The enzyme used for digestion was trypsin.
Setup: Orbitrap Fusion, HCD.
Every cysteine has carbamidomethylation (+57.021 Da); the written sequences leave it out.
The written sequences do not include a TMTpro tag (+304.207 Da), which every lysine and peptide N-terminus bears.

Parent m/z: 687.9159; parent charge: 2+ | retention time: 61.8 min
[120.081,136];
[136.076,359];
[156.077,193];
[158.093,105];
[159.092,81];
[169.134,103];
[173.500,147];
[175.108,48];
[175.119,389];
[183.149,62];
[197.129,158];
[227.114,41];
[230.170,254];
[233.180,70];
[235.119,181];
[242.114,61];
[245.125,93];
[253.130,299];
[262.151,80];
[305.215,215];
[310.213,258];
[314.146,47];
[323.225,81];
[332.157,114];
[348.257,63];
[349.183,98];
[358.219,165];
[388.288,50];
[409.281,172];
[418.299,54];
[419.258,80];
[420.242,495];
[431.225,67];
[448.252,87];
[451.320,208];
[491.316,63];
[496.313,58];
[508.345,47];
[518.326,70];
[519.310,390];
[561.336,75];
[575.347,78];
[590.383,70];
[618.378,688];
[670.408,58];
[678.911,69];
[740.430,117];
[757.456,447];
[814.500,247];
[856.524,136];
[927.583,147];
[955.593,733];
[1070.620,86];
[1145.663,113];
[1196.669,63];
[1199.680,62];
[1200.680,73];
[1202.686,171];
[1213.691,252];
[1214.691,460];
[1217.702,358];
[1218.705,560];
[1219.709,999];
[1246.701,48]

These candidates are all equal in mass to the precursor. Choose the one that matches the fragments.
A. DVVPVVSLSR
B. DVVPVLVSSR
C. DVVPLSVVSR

Final answer: B, DVVPVLVSSR. For the b and y ions, the match counts are 10 for A, 13 for B and 8 for C.

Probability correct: 99%
Identified fragments: 158.093 y1-NH3, 175.119 y1, 245.125 y2-NH3, 262.151 y2, 305.215 whole tag, 310.213 internal PVL, 332.157 y3-NH3, 349.183 y3, 409.281 internal VPVL, 420.242 b1, 431.225 y4-NH3, 448.252 y4, 491.316 a2, 496.313 internal PVLVS, 519.310 b2, 561.336 y5, 590.383 a3, 618.378 b3, 678.911 p-H2O++, 740.430 y7-NH3, 757.456 y7, 814.500 b5, 856.524 y8, 927.583 b6, 955.593 y9